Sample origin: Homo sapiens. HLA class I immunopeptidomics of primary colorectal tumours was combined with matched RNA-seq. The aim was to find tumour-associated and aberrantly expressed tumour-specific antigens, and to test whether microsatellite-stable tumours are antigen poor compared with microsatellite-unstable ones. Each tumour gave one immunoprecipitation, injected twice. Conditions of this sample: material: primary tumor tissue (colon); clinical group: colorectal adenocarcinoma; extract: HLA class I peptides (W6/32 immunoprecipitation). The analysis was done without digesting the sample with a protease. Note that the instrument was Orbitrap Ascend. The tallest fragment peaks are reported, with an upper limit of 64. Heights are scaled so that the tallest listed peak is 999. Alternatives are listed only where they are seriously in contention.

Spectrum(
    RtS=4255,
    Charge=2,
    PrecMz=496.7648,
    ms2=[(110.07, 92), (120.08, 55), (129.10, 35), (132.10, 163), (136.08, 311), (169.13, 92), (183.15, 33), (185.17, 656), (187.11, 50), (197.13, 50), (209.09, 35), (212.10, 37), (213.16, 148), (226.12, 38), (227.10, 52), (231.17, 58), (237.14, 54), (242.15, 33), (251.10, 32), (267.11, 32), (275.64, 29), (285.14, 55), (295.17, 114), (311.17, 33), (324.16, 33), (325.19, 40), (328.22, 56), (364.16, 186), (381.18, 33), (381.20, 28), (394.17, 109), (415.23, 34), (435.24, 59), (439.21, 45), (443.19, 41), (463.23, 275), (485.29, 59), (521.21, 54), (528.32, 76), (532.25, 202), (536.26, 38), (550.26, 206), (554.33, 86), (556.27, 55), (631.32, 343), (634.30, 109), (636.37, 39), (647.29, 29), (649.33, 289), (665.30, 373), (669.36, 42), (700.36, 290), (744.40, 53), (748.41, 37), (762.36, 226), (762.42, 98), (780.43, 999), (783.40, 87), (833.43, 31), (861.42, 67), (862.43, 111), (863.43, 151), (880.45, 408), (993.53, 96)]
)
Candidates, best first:
  FHGPPEPVL | 99%
PTMs: none | Calculated mass: 991.5127 Da | Precursor error: +2.3 ppm | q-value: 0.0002 | From protein: Protein transport protein Sec23B (SEC23B, Q15437) | Location: 630-638 | Species: Homo sapiens | Precursor neutral mass: 991.515 Da | Order taken from the database: F1-H2, G3-P4
Peaks accounted for: 110.07 -> imm H, 120.08 -> imm F, 132.10 -> y1, 213.16 -> y2-H2O, 231.17 -> y2, 285.14 -> b2, 328.22 -> y3, 439.21 -> b4, 536.26 -> b5, 647.29 -> b6-H2O, 665.30 -> b6, 762.36 -> b7, 833.43 -> a8, 861.42 -> b8